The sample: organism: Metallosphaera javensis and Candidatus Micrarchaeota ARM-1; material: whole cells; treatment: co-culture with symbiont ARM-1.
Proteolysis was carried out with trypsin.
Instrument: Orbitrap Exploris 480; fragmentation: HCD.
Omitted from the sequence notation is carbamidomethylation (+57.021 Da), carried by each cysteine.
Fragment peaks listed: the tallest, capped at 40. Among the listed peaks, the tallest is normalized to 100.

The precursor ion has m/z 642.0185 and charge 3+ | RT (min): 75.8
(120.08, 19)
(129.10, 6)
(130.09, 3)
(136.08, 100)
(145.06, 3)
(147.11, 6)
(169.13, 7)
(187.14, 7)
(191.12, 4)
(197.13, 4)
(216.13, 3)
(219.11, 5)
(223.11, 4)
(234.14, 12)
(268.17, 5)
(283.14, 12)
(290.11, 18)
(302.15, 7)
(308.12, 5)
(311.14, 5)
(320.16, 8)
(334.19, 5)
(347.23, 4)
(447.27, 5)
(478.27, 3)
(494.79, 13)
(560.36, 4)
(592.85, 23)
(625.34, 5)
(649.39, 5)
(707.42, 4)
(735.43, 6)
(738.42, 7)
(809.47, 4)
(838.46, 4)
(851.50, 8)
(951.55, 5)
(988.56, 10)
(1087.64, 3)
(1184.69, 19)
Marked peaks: 147.11: y1 +K, 234.14: y2 +S, 347.23: y3 +L, 478.27: y4 +M, 625.34: y5 +F, 738.42: y6 +I, 851.50: y7 +L, 988.56: y8 +H, 494.79: y8²⁺, 1087.64: y9 +V, 1184.69: y10 +P, 592.85: y10²⁺, 649.39: y11²⁺ +L, 735.43: y13²⁺ +AT, 145.06: b2 +GS, 308.12: b3 +Y, 129.10: y1-H2O, 130.09: y1-NH3, 216.13: y2-H2O, 290.11: b3-H2O, 169.13: int(PV-CO), 191.12: int(FA-CO), 197.13: int(PV), 219.11: int(FA), 283.14: int(YF-CO), 302.15: int(FAT-H2O), 311.14: int(YF), 320.16: int(FAT), 334.19: int(PVH), 447.27: int(LPVH), 560.36: int(PVHLI), 707.42: int(PVHLIF), 120.08: imm. F, 136.08: imm. Y
Proposed peptides:
1. GSYFATLPVHLIFMLSK (confident, 99%)
Modifications: none | Formula: C93H142N20O22S | Precursor error: +0.4 ppm | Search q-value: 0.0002 | Order not shown by the fragments: G1-S2, A5-T6